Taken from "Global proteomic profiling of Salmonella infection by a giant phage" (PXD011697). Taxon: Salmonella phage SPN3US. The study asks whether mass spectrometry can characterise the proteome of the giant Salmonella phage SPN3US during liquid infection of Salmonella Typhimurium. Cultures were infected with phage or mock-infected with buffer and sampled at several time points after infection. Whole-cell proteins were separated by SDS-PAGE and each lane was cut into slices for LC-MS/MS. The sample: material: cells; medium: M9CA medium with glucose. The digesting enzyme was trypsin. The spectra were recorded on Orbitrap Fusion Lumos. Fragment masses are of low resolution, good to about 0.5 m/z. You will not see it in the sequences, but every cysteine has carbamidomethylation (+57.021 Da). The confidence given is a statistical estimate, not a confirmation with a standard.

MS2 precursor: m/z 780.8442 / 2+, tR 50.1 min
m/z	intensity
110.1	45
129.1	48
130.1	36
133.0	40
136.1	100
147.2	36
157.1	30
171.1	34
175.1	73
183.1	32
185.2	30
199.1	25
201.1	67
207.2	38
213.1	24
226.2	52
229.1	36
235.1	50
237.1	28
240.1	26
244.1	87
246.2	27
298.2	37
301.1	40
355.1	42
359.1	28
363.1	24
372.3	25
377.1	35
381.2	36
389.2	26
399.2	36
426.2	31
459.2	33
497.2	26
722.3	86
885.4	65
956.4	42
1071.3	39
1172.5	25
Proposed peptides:
#1 DLCTDAYGYNAAAR	99%
Mass error: +4.1 ppm; Backbone bonds with an ion: 8 of 13; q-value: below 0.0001; Organism: Salmonella phage; Neutral mass: 1559.674 Da
Matched peaks:
ion	m/z
Y immonium	136.1
y1-H2O	157.1
y1	175.1
a2	201.1
b2	229.1
y2	246.2
b3	389.2
y7	722.3
y8	885.4
y9	956.4
y10	1071.3
y11	1172.5